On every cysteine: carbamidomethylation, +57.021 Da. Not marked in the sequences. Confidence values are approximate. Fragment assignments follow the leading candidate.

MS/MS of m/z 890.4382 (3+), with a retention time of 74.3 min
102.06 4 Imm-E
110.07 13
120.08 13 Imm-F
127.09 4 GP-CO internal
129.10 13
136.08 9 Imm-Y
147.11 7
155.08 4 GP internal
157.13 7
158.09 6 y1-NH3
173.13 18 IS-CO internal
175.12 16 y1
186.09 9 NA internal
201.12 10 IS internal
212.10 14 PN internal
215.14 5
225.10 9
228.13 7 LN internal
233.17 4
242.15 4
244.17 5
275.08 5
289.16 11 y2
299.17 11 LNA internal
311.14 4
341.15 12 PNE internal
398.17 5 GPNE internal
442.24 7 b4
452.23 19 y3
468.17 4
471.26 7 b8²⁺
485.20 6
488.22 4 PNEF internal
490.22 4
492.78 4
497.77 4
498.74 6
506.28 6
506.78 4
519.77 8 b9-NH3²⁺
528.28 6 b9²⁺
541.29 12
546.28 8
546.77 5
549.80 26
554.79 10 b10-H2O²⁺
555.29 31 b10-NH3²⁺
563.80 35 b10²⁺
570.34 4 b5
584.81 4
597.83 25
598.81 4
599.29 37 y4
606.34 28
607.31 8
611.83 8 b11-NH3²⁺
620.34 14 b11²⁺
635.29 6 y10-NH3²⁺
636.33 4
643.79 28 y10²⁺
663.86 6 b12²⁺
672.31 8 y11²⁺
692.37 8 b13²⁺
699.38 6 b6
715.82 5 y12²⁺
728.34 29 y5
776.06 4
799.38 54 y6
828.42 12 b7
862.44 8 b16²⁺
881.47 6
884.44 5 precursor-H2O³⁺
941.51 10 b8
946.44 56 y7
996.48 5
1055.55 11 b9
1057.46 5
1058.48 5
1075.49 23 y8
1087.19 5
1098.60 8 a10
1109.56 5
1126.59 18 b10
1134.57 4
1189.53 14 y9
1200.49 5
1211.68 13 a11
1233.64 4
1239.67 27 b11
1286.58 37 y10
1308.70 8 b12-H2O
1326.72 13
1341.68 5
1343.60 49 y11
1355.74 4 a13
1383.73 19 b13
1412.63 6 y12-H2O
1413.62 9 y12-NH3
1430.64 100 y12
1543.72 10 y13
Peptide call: DGLRKEELNAISGPNEFAEFYNR
Probability: 99%
Competing matches: none found
Mass error: +1.7 ppm
Bond coverage: 19 of 22
Organism: Homo sapiens

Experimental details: Taxon: Homo sapiens. The sample: material: bladder tissue; method: LC-MS/MS, Q Exactive HF. enzyme=trypsin. The peptide ions were fragmented by HCD.